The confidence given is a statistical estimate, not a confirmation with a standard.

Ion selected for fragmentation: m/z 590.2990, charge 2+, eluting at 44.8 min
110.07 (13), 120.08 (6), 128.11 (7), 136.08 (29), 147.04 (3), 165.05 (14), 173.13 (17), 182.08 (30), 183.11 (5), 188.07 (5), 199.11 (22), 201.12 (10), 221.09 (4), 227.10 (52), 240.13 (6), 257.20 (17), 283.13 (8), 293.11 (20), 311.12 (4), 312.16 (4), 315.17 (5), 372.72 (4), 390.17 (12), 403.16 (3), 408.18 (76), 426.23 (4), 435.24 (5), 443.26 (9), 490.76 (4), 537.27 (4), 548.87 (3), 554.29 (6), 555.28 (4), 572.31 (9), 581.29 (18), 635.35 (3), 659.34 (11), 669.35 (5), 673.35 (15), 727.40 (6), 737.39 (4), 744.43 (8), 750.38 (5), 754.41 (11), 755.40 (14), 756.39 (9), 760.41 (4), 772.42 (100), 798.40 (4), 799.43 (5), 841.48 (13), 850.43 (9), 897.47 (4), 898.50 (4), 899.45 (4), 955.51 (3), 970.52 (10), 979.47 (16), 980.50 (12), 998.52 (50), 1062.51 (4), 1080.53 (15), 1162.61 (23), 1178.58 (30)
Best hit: VTEKSNLPEY (98%)
Calculated mass: 1178.5819 Da | Bond coverage: 7 of 9 | Source protein: Dystonin (DST, Q03001) | Position in protein: 2678-2687 | Order taken from the database: K4-N6
Ions assigned:
110.07 13 unassigned
120.08 6 unassigned
128.11 7 unassigned
136.08 29 Y immonium
147.04 3 unassigned
165.05 14 unassigned
173.13 17 a(2)
182.08 30 y(1)
183.11 5 b(2)-H2O
188.07 5 unassigned
199.11 22 internal-PE-CO
201.12 10 b(2)
221.09 4 unassigned
227.10 52 internal-PE
240.13 6 unassigned
257.20 17 unassigned
283.13 8 unassigned
293.11 20 y(2)-H2O
311.12 4 y(2)
312.16 4 b(3)-H2O
315.17 5 internal-SNL
372.72 4 unassigned
390.17 12 y(3)-H2O
403.16 3 unassigned
408.18 76 y(3)
426.23 4 b(8)-H2O(2+)
435.24 5 b(8)(2+)
443.26 9 internal-KSNL
490.76 4 b(9)-H2O(2+)
537.27 4 unassigned
548.87 3 unassigned
554.29 6 unassigned
555.28 4 unassigned
572.31 9 unassigned
581.29 18 precursor-H2O(2+)
635.35 3 unassigned
659.34 11 b(6)
669.35 5 unassigned
673.35 15 unassigned
727.40 6 unassigned
737.39 4 unassigned
744.43 8 a(7)
750.38 5 unassigned
754.41 11 b(7)-H2O
755.40 14 b(7)-NH3
756.39 9 unassigned
760.41 4 unassigned
772.42 100 b(7)
798.40 4 unassigned
799.43 5 unassigned
841.48 13 unassigned
850.43 9 y(7)
897.47 4 unassigned
898.50 4 unassigned
899.45 4 unassigned
955.51 3 unassigned
970.52 10 a(9)
979.47 16 y(8)
980.50 12 unassigned
998.52 50 b(9)
1062.51 4 y(9)-H2O
1080.53 15 y(9)
1162.61 23 unassigned
1178.58 30 unassigned

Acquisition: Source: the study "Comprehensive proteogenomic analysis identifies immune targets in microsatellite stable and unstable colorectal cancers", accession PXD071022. The material is from Homo sapiens. The sample: material: primary tumor tissue (colon); clinical group: colorectal adenocarcinoma; extract: HLA class I peptides (W6/32 immunoprecipitation). No digest: the peptides were measured without adding a protease. The instrument used was Orbitrap Ascend.